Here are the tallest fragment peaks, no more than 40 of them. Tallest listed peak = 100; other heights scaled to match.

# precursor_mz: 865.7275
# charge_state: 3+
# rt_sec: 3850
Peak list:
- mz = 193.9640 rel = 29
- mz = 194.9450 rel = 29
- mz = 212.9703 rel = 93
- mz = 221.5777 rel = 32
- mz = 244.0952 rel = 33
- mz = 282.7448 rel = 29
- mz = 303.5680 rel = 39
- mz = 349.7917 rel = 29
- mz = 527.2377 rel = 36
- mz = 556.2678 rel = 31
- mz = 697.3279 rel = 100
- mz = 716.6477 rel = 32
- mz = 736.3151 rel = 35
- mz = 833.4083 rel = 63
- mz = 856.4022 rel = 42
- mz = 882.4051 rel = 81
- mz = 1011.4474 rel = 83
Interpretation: SSGRPAGGADGSAVGDELEANPFYDR
Estimated confidence: about even, 60%
Other possibilities: nothing close
Neutral mass: 2594.161 Da
Ion assignments:
- b13-H2O^2+, 527.2377
- y5, 697.3279
- b17^2+, 736.3151
- y7, 882.4051
- y8, 1011.4474

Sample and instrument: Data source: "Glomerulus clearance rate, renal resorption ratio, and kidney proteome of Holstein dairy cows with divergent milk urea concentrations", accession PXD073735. Sample origin: Bos taurus. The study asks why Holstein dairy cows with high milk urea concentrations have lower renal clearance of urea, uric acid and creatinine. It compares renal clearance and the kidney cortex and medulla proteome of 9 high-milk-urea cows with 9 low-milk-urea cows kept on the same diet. Sample details: strain: German Holstein; material: kidney cortex and medulla; medium: total mixed ration, 15% crude protein. Digested with trypsin. What were the spectra measured on? Q Exactive HF.